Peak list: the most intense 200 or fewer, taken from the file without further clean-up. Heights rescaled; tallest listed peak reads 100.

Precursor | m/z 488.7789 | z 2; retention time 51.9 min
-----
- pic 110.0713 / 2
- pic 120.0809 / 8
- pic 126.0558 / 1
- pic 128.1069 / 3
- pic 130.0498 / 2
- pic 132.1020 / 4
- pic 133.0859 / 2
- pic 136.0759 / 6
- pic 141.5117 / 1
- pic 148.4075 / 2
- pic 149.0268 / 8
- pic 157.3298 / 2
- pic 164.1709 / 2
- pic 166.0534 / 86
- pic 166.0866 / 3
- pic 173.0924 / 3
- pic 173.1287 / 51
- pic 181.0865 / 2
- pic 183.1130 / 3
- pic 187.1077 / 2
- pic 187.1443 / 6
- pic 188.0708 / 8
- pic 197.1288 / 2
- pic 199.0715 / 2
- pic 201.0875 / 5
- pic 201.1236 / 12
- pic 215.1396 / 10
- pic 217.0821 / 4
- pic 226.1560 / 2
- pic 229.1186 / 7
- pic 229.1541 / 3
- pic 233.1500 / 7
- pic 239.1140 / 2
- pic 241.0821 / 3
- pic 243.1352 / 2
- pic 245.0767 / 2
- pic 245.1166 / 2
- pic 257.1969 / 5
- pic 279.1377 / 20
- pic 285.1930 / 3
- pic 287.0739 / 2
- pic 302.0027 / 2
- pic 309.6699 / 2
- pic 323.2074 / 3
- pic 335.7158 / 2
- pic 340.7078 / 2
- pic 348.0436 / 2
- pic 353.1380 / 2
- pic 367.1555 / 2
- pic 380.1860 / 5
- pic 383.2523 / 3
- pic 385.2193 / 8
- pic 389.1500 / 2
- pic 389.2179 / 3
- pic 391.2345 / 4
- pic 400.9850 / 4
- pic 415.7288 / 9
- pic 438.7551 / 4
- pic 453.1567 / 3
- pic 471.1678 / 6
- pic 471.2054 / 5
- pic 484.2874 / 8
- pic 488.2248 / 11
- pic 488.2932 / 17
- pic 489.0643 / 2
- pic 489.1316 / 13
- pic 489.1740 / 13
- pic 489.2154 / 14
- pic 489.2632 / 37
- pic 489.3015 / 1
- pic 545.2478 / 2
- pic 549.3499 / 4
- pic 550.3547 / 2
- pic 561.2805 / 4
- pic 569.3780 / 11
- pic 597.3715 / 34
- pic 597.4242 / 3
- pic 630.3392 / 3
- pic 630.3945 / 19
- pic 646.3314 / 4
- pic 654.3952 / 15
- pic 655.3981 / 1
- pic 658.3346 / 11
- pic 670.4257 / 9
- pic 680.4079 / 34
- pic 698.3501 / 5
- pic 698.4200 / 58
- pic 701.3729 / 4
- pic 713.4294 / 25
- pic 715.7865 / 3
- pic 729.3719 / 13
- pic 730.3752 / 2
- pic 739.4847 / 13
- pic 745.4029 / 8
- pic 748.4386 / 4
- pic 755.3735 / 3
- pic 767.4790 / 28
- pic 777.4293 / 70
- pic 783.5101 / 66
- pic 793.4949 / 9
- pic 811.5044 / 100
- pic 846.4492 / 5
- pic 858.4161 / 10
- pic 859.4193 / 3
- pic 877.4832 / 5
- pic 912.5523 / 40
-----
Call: VERVITIM[Oxidation]
Conf.: 99%
PTMs: oxidation on M8
Molecular formula: C42H77N11O13S
Monoisotopic mass: 975.5423 Da
Matched intensity: 44%
Cleavages seen: 7 of 7
From protein: Small ribosomal subunit protein uS13 (RPS18, P62269)
Neutral mass: 975.543 Da
Peak identities:
- y1, 166.05
- y2, 279.14
- y3, 380.19
- y6, 748.44
- y7, 877.48
- b2, 229.12
- b3, 385.22
- b4, 484.29
- b5, 597.37
- b6, 698.42
- b7, 811.50
- y2-CH4SO, 215.14
- b6-H2O, 680.41
- b6-H2O^2, 340.71
- b7-H2O, 793.49
- a2, 201.12
- a5, 569.38
- a6, 670.43
- a7, 783.51

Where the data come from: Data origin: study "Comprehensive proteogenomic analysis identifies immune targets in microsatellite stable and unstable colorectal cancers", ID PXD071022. Sample from Homo sapiens. Sample details: material: primary tumor tissue (large intestine); clinical group: colorectal adenocarcinoma; extract: HLA class I peptides (W6/32 immunoprecipitation). Digestion: none; peptides measured without protease treatment. Instrument: Orbitrap Ascend.